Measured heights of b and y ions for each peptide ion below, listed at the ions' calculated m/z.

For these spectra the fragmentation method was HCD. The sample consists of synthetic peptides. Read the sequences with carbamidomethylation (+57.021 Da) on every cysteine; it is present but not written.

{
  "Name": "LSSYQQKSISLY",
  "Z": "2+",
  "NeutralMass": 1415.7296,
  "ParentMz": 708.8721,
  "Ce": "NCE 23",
  "mzs": [182.081, 201.123, 288.155, 295.165, 382.197, 418.219, 451.219, 461.735, 483.766, 495.281, 518.277, 561.793, 565.298, 579.277, 582.313, 608.814, 618.335, 652.330, 707.336, 710.408, 835.431, 838.467, 922.463, 966.525, 1035.547, 1122.579, 1129.589, 1216.621, 1235.663, 1303.653],
  "intensities": [64, 83, 7, 83, 43, 1, 9, 8, 5, 10, 15, 74, 5, 21, 6, 19, 54, 9, 28, 34, 22, 34, 31, 35, 91, 100, 14, 26, 25, 11],
  "annotation": ["y1", "b2", "b3", "y2", "y3", "b7²⁺", "b4", "b8²⁺", "y8²⁺", "y4", "b9²⁺", "b10²⁺", "y9²⁺", "b5", "y5", "y10²⁺", "b11²⁺", "y11²⁺", "b6", "y6", "b7", "y7", "b8", "y8", "b9", "b10", "y9", "y10", "b11", "y11"]
}

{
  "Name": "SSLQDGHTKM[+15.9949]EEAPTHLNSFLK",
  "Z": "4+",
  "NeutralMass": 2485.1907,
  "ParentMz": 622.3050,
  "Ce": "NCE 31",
  "mzs": [147.113, 175.071, 260.197, 416.214, 429.745, 528.795, 531.241, 554.284, 564.314, 587.966, 608.340, 633.652, 652.660, 691.002, 721.424, 733.688, 766.874, 771.383, 800.393, 858.483, 1056.584],
  "intensities": [55, 57, 16, 10, 22, 46, 11, 10, 49, 18, 16, 13, 29, 87, 15, 100, 16, 97, 19, 14, 20],
  "annotation": ["y1", "b2", "y2", "b4", "y7²⁺", "y9²⁺", "b5", "y14³⁺", "y10²⁺", "y15³⁺", "y5", "y16³⁺", "y17³⁺", "y18³⁺", "y6", "y19³⁺", "y13²⁺", "y20³⁺", "y21³⁺", "y7", "y9"]
}

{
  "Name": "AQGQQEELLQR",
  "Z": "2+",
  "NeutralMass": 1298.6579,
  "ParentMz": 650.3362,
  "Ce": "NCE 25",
  "mzs": [175.119, 200.103, 257.124, 303.178, 385.183, 416.262, 458.248, 513.242, 522.278, 529.346, 550.788, 614.818, 642.284, 658.388, 771.327, 787.431, 884.411, 915.489, 997.495, 1043.548, 1100.569, 1125.553, 1228.628],
  "intensities": [14, 60, 10, 25, 12, 26, 3, 6, 4, 18, 13, 14, 2, 23, 4, 33, 6, 40, 5, 8, 100, 3, 1],
  "annotation": ["y1", "b2", "b3", "y2", "b4", "y3", "y7²⁺", "b5", "y8²⁺", "y4", "y9²⁺", "y10²⁺", "b6", "y5", "b7", "y6", "b8", "y7", "b9", "y8", "y9", "b10", "y10"]
}